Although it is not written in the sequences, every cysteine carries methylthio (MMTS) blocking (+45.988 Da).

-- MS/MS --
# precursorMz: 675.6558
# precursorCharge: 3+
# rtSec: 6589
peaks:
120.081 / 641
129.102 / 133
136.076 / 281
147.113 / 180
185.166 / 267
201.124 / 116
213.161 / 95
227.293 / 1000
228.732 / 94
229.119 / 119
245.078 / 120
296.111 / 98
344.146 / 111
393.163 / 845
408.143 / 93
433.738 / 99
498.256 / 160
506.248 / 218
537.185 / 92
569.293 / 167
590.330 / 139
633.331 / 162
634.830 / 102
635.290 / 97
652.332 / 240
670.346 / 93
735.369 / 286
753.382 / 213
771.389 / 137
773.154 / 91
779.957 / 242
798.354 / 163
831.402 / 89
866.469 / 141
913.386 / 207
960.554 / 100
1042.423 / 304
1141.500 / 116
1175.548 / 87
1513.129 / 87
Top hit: TPVEAATTIVEDYELPCK (0.98)
PTMs: only the fixed ones
Intensity explained: 60%
Cleavages seen: 13 of 17
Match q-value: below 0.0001
Fragment assignments:
147.113 → y1
296.111 → y2
393.163 → y3
506.248 → y4
635.290 → y5
798.354 → y6
913.386 → y7
1042.423 → y8
1141.500 → y9
498.256 → b5
569.293 → b6
670.346 → b7
771.389 → b8
129.102 → y1-H2O
652.332 → b7-H2O
753.382 → b8-H2O
866.469 → b9-H2O
185.166 → internal-IV-CO
201.124 → internal-VE-CO
213.161 → internal-IV
229.119 → internal-VE
245.078 → internal-ED
344.146 → internal-VED
408.143 → internal-EDY
537.185 → internal-EDYE
136.076 → immonium Y

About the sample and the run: Species sampled: Arabidopsis thaliana. Conditions of this sample: strain: Col-0; material: seedlings, 7-day-old; extract: streptavidin pull-down of biotinylated proteins, on-bead trypsin digest. Enzyme used for proteolysis: trypsin. MS instrument: Orbitrap Exploris 480 | fragmentation: HCD.